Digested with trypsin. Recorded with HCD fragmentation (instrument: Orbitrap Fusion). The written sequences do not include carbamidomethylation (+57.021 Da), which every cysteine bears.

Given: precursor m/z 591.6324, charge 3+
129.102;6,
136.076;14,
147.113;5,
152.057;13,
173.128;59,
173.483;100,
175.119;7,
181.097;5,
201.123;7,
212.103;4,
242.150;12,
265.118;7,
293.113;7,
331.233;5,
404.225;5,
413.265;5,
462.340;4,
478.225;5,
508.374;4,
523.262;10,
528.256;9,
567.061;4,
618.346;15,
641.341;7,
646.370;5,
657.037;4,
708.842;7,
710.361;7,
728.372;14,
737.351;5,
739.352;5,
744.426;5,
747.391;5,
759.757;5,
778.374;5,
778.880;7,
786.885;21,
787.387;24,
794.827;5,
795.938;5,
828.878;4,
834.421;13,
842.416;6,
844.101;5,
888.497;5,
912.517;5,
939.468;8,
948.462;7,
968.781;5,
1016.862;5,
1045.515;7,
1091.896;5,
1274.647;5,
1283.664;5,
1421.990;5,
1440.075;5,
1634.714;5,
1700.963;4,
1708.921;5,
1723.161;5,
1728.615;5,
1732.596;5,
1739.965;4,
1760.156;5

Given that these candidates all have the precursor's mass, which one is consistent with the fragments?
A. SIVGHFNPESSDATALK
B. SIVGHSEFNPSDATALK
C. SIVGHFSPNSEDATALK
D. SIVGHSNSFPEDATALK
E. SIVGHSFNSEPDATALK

C; SIVGHFSPNSEDATALK.

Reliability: 99%
Annotated peaks:
129.102,y1-H2O
147.113,y1
173.128,a2
201.123,b2
331.233,y3
523.262,y10++
618.346,y6
641.341,b6
708.842,y13++
710.361,b7-H2O
728.372,b7
737.351,y14++
747.391,y7
778.374,y15-NH3++
778.880,y15-NH3++ isotope
786.885,y15++
787.387,y15++ isotope
834.421,y8
939.468,b9
948.462,y9
1045.515,y10